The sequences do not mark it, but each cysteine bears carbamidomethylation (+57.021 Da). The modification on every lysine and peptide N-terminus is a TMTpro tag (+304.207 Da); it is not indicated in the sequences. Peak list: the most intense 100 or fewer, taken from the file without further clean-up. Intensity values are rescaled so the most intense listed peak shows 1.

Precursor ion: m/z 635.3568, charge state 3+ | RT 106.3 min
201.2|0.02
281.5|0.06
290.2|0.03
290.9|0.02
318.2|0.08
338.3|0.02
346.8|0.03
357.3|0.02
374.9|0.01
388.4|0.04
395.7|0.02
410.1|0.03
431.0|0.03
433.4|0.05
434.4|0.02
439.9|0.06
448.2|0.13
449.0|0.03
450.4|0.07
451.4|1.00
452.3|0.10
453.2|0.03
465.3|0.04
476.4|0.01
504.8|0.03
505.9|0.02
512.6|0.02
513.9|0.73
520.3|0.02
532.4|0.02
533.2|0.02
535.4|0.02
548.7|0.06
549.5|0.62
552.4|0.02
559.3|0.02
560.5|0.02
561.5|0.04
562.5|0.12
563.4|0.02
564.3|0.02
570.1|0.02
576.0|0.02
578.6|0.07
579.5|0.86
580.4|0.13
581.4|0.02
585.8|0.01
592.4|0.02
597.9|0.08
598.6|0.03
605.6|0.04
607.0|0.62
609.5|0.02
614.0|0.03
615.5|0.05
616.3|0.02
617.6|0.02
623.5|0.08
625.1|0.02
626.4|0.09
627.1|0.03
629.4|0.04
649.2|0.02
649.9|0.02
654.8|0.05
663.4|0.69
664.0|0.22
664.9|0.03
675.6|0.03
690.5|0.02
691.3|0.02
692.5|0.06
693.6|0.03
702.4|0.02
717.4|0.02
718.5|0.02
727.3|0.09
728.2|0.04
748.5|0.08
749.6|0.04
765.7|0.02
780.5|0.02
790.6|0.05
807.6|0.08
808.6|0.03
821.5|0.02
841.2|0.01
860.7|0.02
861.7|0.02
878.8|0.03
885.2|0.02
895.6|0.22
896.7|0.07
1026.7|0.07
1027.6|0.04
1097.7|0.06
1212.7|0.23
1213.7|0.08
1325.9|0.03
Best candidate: QSIDFMADLQK
Confidence in the match: high, 99%
Lower-ranked matches: n/a
Calculated mass: 1903.0370 Da
Error: +6.1 ppm
Explained intensity: 74%
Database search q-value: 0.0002
Protein match: Bromodomain-containing protein 7 (BRD7, Q9NPI1)
Protein positions: 242-252
Order not fixed by the main ion series: Q1-D4
Fragment assignments: 290.2: y2^2, 346.8: y3^2, 448.2: b5^2, 451.4: y1, 452.3: y1 13C, 513.9: b6^2, 549.5: b7^2, 561.5: y2-H2O, 562.5: y2-NH3, 563.4: y2-NH3 13C, 579.5: y2, 580.4: y2 13C, 607.0: b8^2, 615.5: b3-H2O, 616.3: b3-H2O 13C, 663.4: b9^2, 692.5: y3, 693.6: y3 13C, 727.3: b10^2 or y10-H2O^2, 748.5: b4, 749.6: b4 13C, 807.6: y4, 808.6: y4 13C, 878.8: y5, 895.6: b5, 896.7: b5 13C, 1026.7: b6, 1027.6: b6 13C, 1097.7: b7, 1212.7: b8, 1213.7: b8 13C, 1325.9: b9

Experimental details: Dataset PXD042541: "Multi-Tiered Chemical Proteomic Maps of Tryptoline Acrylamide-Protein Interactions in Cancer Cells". The biological source of the sample is Homo sapiens. Conditions of this sample: strain: Ramos; material: cells. The digest was prepared with trypsin. Fragmented using CID. The fragment scans are low resolution (about ±0.5 m/z).